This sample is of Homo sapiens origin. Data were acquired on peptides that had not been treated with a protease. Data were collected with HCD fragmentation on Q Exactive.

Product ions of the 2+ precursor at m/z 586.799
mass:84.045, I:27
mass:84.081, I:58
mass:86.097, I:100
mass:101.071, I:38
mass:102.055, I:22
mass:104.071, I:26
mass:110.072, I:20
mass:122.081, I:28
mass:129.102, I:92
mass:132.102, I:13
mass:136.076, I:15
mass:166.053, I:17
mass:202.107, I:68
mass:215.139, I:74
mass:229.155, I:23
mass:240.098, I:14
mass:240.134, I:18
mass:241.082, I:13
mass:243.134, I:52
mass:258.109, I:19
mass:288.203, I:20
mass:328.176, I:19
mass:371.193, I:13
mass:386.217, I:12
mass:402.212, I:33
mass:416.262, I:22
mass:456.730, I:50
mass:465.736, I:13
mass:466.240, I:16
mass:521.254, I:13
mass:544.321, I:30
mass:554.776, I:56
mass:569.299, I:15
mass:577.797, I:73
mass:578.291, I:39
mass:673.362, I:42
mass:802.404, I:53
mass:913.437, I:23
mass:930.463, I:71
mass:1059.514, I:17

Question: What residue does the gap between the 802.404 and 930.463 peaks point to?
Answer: The distance between the peaks is 128.059, which fits the residue mass of glutamine (Q), 128.059.

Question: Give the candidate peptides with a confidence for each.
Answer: LEQEEQQRL
Assignment confidence: 0.99

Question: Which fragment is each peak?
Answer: 84.045 immonium E-H2O, 86.097 immonium L/I, 101.071 immonium Q, 102.055 immonium E, 132.102 y1, 215.139 a2, 240.098 int EQ-H2O, 243.134 b2, 258.109 int EQ, 288.203 y2, 371.193 b3, 416.262 y3, 456.730 y7-H2O(2+), 465.736 y7(2+), 521.254 b8(2+), 544.321 y4, 577.797 p-H2O(2+), 578.291 p-NH3(2+), 673.362 y5, 802.404 y6, 913.437 y7-NH3, 930.463 y7, 1059.514 y8